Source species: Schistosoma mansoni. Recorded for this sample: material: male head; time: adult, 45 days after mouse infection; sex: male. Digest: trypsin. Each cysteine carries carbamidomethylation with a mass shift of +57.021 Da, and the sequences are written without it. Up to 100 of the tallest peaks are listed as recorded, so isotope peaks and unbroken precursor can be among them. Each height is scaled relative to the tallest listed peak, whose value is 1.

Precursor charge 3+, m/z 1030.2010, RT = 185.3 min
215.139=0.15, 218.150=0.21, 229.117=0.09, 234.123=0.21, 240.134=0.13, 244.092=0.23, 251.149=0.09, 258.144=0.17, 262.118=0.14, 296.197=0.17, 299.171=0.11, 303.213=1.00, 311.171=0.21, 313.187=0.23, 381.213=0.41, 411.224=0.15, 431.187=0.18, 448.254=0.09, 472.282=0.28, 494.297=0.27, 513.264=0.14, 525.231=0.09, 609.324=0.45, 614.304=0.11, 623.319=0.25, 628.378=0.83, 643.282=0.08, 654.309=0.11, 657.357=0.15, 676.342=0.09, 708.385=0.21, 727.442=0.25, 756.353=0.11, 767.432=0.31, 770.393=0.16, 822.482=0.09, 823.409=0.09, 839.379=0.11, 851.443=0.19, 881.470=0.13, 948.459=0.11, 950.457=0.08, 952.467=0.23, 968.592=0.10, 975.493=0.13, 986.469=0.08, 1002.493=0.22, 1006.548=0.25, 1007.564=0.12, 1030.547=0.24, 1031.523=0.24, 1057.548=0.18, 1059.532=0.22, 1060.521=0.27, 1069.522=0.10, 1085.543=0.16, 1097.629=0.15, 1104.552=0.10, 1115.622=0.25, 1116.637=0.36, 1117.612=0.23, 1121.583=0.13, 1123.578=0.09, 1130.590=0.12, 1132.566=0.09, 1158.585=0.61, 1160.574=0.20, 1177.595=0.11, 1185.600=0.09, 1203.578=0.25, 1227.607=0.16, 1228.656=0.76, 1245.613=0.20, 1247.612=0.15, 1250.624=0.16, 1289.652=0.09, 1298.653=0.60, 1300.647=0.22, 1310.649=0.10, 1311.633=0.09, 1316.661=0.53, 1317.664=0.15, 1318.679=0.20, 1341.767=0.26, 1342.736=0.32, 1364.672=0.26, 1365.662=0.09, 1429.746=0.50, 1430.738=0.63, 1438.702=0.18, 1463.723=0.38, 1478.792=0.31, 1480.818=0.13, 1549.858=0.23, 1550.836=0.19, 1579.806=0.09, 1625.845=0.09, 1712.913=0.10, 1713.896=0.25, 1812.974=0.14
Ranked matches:
- ALQYFIEHGVSALPVVDQDGQLVDIYAK, probability 99%
PTMs: none | Chemical formula: C142H218N34O43 | Theoretical neutral mass: 3087.5917 Da | Error: -3.4 ppm | Explained intensity: 39% | Protein: 5'-amp-activated protein kinase gamma-2 non-catalytic subunit transcript variant 2 (A0A3Q0KBF7) | Organism: Schistosoma mansoni | Residues the ladder does not order: A1-Q3, Y4-F5, I6-H8, P14-V15, D17-Q18, G20-L22, A27-K28
Ions assigned: y2 +AK at 218.150, y3 +Y at 381.213, y4 +I at 494.297, y5 +D at 609.324, y6 +V at 708.385, y9 +GQL at 1006.548, y10 +D at 1121.583, y12 +DQ at 1364.672, y13 +V at 1463.723, b3 +ALQ at 313.187, b5 +YF at 623.319, b8 +IEH at 1002.493, b9 +G at 1059.532, b10 +V at 1158.585, b11 +S at 1245.613, b12 +A at 1316.661, b13 +L at 1429.746, y10-NH3 at 1104.552, b11-H2O at 1227.607, b11-H2O++ at 614.304, b12-H2O at 1298.653, b24-NH3++ at 1289.652, a9 at 1031.523, internal-VSA-H2O at 240.134, internal-VSA at 258.144, internal-PVV at 296.197, internal-GQL at 299.171, internal-PVVD at 411.224, internal-PVVDQD at 654.309, b12 iso1 at 1317.664, b12 iso2 at 1318.679, b13 iso1 at 1430.738